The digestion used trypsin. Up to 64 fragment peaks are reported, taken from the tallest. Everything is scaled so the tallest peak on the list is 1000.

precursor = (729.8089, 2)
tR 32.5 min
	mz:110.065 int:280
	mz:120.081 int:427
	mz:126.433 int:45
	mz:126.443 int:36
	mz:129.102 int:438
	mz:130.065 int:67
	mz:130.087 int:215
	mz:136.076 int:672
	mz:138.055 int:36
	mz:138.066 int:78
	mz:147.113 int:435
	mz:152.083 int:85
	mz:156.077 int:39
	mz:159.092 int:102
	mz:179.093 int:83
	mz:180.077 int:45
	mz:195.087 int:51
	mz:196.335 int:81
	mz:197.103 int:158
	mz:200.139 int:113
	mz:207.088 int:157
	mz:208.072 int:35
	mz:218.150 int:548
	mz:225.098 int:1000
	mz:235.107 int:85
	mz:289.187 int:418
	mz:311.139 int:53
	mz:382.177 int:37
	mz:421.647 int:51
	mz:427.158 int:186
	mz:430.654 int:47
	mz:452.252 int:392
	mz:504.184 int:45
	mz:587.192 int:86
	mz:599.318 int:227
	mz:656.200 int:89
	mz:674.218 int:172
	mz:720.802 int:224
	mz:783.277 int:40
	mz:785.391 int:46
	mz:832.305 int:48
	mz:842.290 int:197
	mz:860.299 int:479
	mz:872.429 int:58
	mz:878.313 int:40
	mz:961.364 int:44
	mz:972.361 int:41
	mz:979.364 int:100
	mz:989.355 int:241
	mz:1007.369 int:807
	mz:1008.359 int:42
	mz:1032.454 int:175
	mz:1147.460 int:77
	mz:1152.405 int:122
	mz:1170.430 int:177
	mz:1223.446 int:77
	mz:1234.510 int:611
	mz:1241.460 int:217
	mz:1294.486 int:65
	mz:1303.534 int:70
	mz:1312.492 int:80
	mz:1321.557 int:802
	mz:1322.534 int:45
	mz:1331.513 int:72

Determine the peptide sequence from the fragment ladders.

The precursor ion at m/z 729.8089 carries charge 2+, so its neutral mass is 1457.603 Da.

y-ion ladder, read starting at the C-terminus, from H2O plus a proton (19.018):
y1 147.113: +128.095 = K
y2 218.150: +71.037 = A
y3 289.187: +71.037 = A
y4 452.252: +163.065 = Y
y5 599.318: +147.066 = F
y6 785.391: +186.073 = W
y7 872.429: +87.038 = S
y8 1032.454: +160.025 = C(+57.02)
y10 1234.510: +202.056 = a gap that could be D + S
y11 1321.557: +87.047 = S
From the final y ion to the whole peptide (MH+): 137.05 = H

b series, N-terminal end first, starting from the mass of a proton (1.007):
b2 225.098: +224.091 = a gap that could be H + S
b4 427.158: +202.060 = a gap that could be A + M, or D + S
b5 587.192: +160.034 = C(+57.02)
b6 674.218: +87.026 = S
b7 860.299: +186.081 = W
b8 1007.369: +147.070 = F
b9 1170.430: +163.061 = Y
b10 1241.460: +71.030 = A
b11 1312.492: +71.032 = A
Final b -> MH+ less water: 128.11 = K

Putting the steps together: HS<gap 202.060>C(cam)SWFYAAK. This is not a full sequence.

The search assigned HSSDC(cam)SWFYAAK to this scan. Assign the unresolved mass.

202.060 = SD (calculated 202.059)
Its calculated mass is 1457.603 Da, and the precursor gives 1457.603.

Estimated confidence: 99%
Peak annotations: 225.098: b2 | 1007.369: b8 | 1321.557: y11 | 136.076: immonium Y | 1234.510: y10 | 218.150: y2 | 860.299: b7 | 129.102: y1-H2O | 147.113: y1 | 120.081: immonium F | 289.187: y3 | 452.252: y4 | 989.355: b8-H2O | 599.318: y5 | 720.802: p-H2O++ | 1241.460: b10 | 130.087: y1-NH3 | 842.290: b7-H2O | 427.158: b4 | 1170.430: b9 | 1032.454: y8 | 674.218: b6 | 197.103: a2 | 207.088: b2-H2O | 1152.405: b9-H2O | 200.139: y2-H2O | 159.092: immonium W | 656.200: b6-H2O | 587.192: b5 | 235.107: int. YA | 1312.492: b11 | 1223.446: b10-H2O | 1303.534: y11-H2O | 1294.486: b11-H2O | 872.429: y7 | 311.139: int. FY | 421.647: b7-H2O++ | 832.305: a7 | 430.654: b7++ | 785.391: y6 | 504.184: b8++ | 382.177: int. FYA